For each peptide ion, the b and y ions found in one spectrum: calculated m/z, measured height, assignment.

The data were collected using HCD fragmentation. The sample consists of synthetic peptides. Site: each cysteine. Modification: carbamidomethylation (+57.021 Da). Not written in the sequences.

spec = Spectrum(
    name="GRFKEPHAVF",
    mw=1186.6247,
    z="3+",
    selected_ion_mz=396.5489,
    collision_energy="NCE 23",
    ions={
    166.086: (373, "y(1)"),
    214.130: (10, "b(2)"),
    245.150: (5, "b(4)(2+)"),
    265.155: (35, "y(2)"),
    309.672: (34, "b(5)(2+)"),
    358.198: (3, "b(6)(2+)"),
    361.198: (6, "b(3)"),
    426.727: (117, "b(7)(2+)"),
    462.246: (452, "b(8)(2+)"),
    473.251: (5, "y(4)"),
    489.293: (21, "b(4)"),
    511.780: (999, "b(9)(2+)"),
    570.303: (28, "y(5)"),
    618.336: (16, "b(5)"),
    699.346: (4, "y(6)")
}
)

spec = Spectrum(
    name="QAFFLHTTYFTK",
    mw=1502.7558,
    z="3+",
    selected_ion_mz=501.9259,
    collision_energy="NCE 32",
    ions={
    147.113: (478, "y(1)"),
    200.103: (76, "b(2)"),
    248.160: (464, "y(2)"),
    347.171: (33, "b(3)"),
    372.695: (20, "b(6)(2+)"),
    395.229: (234, "y(3)"),
    449.227: (999, "y(7)(2+)"),
    505.769: (358, "y(8)(2+)"),
    558.292: (188, "y(4)"),
    579.303: (548, "y(9)(2+)"),
    652.837: (313, "y(10)(2+)"),
    659.340: (311, "y(5)"),
    679.332: (22, "b(11)(2+)"),
    688.356: (43, "y(11)(2+)"),
    744.383: (44, "b(6)"),
    760.388: (770, "y(6)"),
    897.446: (410, "y(7)"),
    1010.531: (115, "y(8)"),
    1157.599: (21, "y(9)")
}
)

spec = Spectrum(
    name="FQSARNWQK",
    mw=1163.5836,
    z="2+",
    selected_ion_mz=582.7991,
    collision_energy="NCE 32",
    ions={
    147.113: (264, "y(1)"),
    275.171: (77, "y(2)"),
    276.134: (412, "b(2)"),
    363.166: (47, "b(3)"),
    445.236: (77, "y(7)(2+)"),
    445.717: (74, "b(7)(2+)"),
    461.251: (32, "y(3)"),
    509.265: (217, "y(8)(2+)"),
    575.294: (33, "y(4)"),
    590.305: (54, "b(5)"),
    704.347: (136, "b(6)"),
    731.395: (42, "y(5)"),
    802.432: (107, "y(6)"),
    889.464: (999, "y(7)"),
    1017.522: (86, "y(8)"),
    1018.485: (328, "b(8)")
}
)

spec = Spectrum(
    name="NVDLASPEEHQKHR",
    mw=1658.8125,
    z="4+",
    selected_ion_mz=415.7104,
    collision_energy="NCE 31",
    ions={
    175.119: (273, "y(1)"),
    214.119: (169, "b(2)"),
    312.178: (163, "y(2)"),
    329.146: (211, "b(3)"),
    353.199: (132, "y(5)(2+)"),
    354.181: (369, "y(8)(3+)"),
    383.192: (38, "y(9)(3+)"),
    417.720: (160, "y(6)(2+)"),
    440.273: (135, "y(3)"),
    442.230: (129, "b(4)"),
    482.241: (197, "y(7)(2+)"),
    513.267: (118, "b(5)"),
    530.768: (999, "y(8)(2+)"),
    568.331: (165, "y(4)"),
    574.284: (341, "y(9)(2+)"),
    609.802: (223, "y(10)(2+)"),
    705.390: (118, "y(5)"),
    834.433: (101, "y(6)"),
    963.476: (52, "y(7)")
}
)

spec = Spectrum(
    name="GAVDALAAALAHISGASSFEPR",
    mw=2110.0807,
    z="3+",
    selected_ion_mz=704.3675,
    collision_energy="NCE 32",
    ions={
    129.066: (133, "b(2)"),
    175.119: (26, "y(1)"),
    228.134: (188, "b(3)"),
    272.172: (532, "y(2)"),
    343.161: (176, "b(4)"),
    397.196: (11, "y(7)(2+)"),
    401.214: (52, "y(3)"),
    414.198: (247, "b(5)"),
    527.282: (115, "b(6)"),
    531.291: (12, "b(12)(2+)"),
    548.283: (62, "y(4)"),
    594.294: (352, "y(11)(2+)"),
    598.320: (76, "b(7)"),
    629.812: (164, "y(12)(2+)"),
    635.315: (94, "y(5)"),
    669.357: (40, "b(8)"),
    686.354: (158, "y(13)(2+)"),
    695.378: (8, "b(16)(2+)"),
    721.873: (307, "y(14)(2+)"),
    740.394: (36, "b(9)"),
    757.392: (564, "y(15)(2+)"),
    792.910: (999, "y(16)(2+)"),
    849.452: (558, "y(17)(2+)"),
    850.405: (413, "y(8)"),
    884.971: (354, "y(18)(2+)"),
    937.437: (989, "y(9)"),
    942.484: (617, "y(19)(2+)"),
    992.018: (89, "y(20)(2+)"),
    1050.521: (467, "y(10)"),
    1061.574: (17, "b(12)"),
    1187.580: (402, "y(11)"),
    1258.617: (260, "y(12)"),
    1261.690: (20, "b(14)"),
    1371.702: (74, "y(13)"),
    1442.739: (46, "y(14)"),
    1513.776: (26, "y(15)"),
    1584.813: (15, "y(16)")
}
)

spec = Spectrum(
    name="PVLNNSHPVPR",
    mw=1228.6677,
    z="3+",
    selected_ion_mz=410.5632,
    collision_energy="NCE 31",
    ions={
    175.119: (82, "y(1)"),
    186.124: (11, "y(3)(2+)"),
    197.128: (191, "b(2)"),
    234.650: (86, "y(4)(2+)"),
    272.172: (214, "y(2)"),
    303.180: (65, "y(5)(2+)"),
    310.213: (20, "b(3)"),
    346.696: (23, "y(6)(2+)"),
    371.240: (45, "y(3)"),
    381.698: (27, "b(7)(2+)"),
    403.717: (69, "y(7)(2+)"),
    424.255: (15, "b(4)"),
    460.738: (229, "y(8)(2+)"),
    468.293: (999, "y(4)"),
    517.281: (571, "y(9)(2+)"),
    566.815: (250, "y(10)(2+)"),
    605.352: (135, "y(5)"),
    625.330: (28, "b(6)"),
    692.384: (75, "y(6)"),
    762.389: (44, "b(7)"),
    806.427: (79, "y(7)"),
    920.470: (91, "y(8)")
}
)

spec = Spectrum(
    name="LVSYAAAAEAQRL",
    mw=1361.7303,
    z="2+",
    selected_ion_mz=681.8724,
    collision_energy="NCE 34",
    ions={
    132.102: (4, "y(1)"),
    213.160: (951, "b(2)"),
    288.203: (130, "y(2)"),
    300.192: (395, "b(3)"),
    344.193: (6, "y(6)(2+)"),
    379.711: (6, "y(7)(2+)"),
    416.262: (115, "y(3)"),
    463.255: (19, "b(4)"),
    487.299: (435, "y(4)"),
    532.280: (9, "y(10)(2+)"),
    534.292: (25, "b(5)"),
    605.329: (16, "b(6)"),
    616.341: (299, "y(5)"),
    676.366: (9, "b(7)"),
    687.378: (582, "y(6)"),
    758.416: (709, "y(7)"),
    829.453: (894, "y(8)"),
    900.490: (743, "y(9)"),
    1063.553: (254, "y(10)"),
    1150.585: (999, "y(11)"),
    1231.643: (4, "b(12)"),
    1249.654: (49, "y(12)")
}
)

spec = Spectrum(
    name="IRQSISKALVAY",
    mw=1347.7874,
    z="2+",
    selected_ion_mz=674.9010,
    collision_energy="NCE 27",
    ions={
    182.081: (324, "y(1)"),
    253.118: (150, "y(2)"),
    270.192: (81, "b(2)"),
    352.187: (70, "y(3)"),
    398.251: (63, "b(3)"),
    442.769: (499, "b(8)(2+)"),
    465.271: (61, "y(4)"),
    499.311: (654, "b(9)(2+)"),
    548.846: (999, "b(10)(2+)"),
    584.364: (584, "b(11)(2+)"),
    598.367: (539, "b(5)"),
    685.399: (370, "b(6)"),
    813.494: (299, "b(7)"),
    884.531: (322, "b(8)"),
    997.615: (329, "b(9)"),
    1096.684: (118, "b(10)")
}
)

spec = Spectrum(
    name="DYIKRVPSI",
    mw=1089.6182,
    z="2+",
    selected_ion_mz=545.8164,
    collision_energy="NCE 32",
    ions={
    132.102: (40, "y(1)"),
    219.134: (61, "y(2)"),
    279.098: (377, "b(2)"),
    316.187: (281, "y(3)"),
    338.692: (18, "b(5)(2+)"),
    350.229: (115, "y(6)(2+)"),
    388.227: (19, "b(6)(2+)"),
    392.182: (21, "b(3)"),
    406.771: (374, "y(7)(2+)"),
    415.255: (38, "y(4)"),
    436.753: (29, "b(7)(2+)"),
    480.269: (85, "b(8)(2+)"),
    488.303: (405, "y(8)(2+)"),
    571.356: (298, "y(5)"),
    676.378: (170, "b(5)"),
    699.451: (999, "y(6)"),
    775.446: (199, "b(6)"),
    812.535: (571, "y(7)"),
    959.531: (26, "b(8)")
}
)

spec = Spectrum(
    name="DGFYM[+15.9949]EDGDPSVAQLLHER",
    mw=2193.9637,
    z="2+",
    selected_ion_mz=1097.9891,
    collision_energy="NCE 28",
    ions={
    175.119: (87, "y(1)"),
    304.162: (85, "y(2)"),
    320.124: (121, "b(3)"),
    441.220: (251, "y(3)"),
    483.187: (55, "b(4)"),
    554.305: (126, "y(4)"),
    575.322: (23, "y(10)(2+)"),
    630.223: (72, "b(5)"),
    667.389: (108, "y(5)"),
    759.265: (62, "b(6)"),
    795.447: (60, "y(6)"),
    856.899: (90, "y(15)(2+)"),
    866.484: (207, "y(7)"),
    874.292: (122, "b(7)"),
    931.314: (24, "b(8)"),
    938.431: (123, "y(16)(2+)"),
    965.553: (63, "y(8)"),
    1011.965: (15, "y(17)(2+)"),
    1040.476: (150, "y(18)(2+)"),
    1046.341: (337, "b(9)"),
    1052.585: (17, "y(9)"),
    1149.637: (999, "y(10)"),
    1264.664: (25, "y(11)"),
    1321.686: (189, "y(12)"),
    1436.713: (81, "y(13)"),
    1565.755: (21, "y(14)")
}
)